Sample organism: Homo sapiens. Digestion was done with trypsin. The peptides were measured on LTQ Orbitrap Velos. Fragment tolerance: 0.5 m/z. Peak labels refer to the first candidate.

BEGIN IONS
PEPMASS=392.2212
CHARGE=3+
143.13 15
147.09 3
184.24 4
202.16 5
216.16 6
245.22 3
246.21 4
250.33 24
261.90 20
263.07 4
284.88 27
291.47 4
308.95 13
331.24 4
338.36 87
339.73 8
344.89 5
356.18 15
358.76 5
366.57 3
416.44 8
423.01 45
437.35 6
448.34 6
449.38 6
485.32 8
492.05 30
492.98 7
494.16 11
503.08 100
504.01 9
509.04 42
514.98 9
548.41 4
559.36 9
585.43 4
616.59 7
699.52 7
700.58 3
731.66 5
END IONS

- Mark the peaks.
  143.13 is a1, 147.09 is y1, 261.90 is y2, 308.95 is y5^2+, 331.24 is b2, 423.01 is y7^2+, 494.16 is y8-NH3^2+ or y8-H2O^2+, 503.08 is y8^2+ or y4, 514.98 is b8^2+, 559.36 is b4

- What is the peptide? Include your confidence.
  [Carbamidomethyl]-IC[Carbamidomethyl]LDILKDK
Assignment confidence: 90%

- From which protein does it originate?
  Ubiquitin-conjugating enzyme E2 N (UBE2N, P61088), residues 86 to 94.

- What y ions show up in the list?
  y1, y2, y5 and y7.

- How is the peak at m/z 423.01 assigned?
  m/z 423.01: y7^2+, the last 7 residues (LDILKDK), charge 2+.

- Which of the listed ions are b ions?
  b2, b4 and b8.